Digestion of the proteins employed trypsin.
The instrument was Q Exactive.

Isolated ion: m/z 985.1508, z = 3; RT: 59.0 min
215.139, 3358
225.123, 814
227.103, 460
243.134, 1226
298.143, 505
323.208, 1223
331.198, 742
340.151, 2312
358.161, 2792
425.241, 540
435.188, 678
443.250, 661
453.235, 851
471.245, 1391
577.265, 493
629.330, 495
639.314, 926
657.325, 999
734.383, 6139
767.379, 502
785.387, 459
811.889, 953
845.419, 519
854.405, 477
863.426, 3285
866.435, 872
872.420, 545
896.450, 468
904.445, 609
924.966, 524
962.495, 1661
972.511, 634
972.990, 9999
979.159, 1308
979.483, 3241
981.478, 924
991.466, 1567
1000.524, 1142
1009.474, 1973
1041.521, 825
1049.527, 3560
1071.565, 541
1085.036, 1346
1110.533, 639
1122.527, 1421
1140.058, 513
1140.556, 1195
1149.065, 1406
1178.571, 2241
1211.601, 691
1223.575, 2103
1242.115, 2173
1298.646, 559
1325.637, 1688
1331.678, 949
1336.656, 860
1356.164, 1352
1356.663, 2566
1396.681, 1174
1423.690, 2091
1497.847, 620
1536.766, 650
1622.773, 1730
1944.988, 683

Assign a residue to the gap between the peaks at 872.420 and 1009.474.
The match is histidine (H): gap 137.054, residue mass 137.059.

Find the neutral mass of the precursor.
2952.431 Da [(m/z − 1.00728) × 3].

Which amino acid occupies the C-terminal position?
Arginine (R)

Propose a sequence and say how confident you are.
EIDLWQSHPPKPEAFESVEPFSIDR
Match probability: 99%

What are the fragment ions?
  972.990 y17++
  734.383 y6
  1049.527 y9
  215.139 a2
  863.426 y7
  979.483 parent-NH3+++
  358.161 b3
  1356.663 y23++ 13C
  340.151 b3-H2O
  1178.571 y10
  1242.115 y21++
  1009.474 b8
  1622.773 y14
  1325.637 y11
  962.495 y8
  991.466 b8-H2O
  1149.065 y20++
  471.245 b4
  1356.164 y23++
  1085.036 y19++
  243.134 b2
  323.208 int. PPK
  1140.556 y20-NH3++
  1396.681 y12
  657.325 b5
  811.889 y14++
  1331.678 b11
  639.314 b5-H2O
  981.478 a8
  453.235 b4-H2O
  1041.521 y18++
  225.123 b2-H2O
  1944.988 y17
  443.250 a4
  1110.533 b19++
  904.445 y23+++
  1298.646 y22++
  872.420 b7
  845.419 y7-H2O
  1140.058 y20-H2O++
  298.143 int. PEA
  767.379 b6-H2O
  629.330 a5
  854.405 b7-H2O
  227.103 int. PE
  785.387 b6
Probably mixed in: FTGEISLTGQNFVMDPSK (2+), giving y3 331.198, b4 435.188, y5 577.265, y10 1122.527, y11 1223.575, y12 1336.656, y13 1423.690, y14 1536.766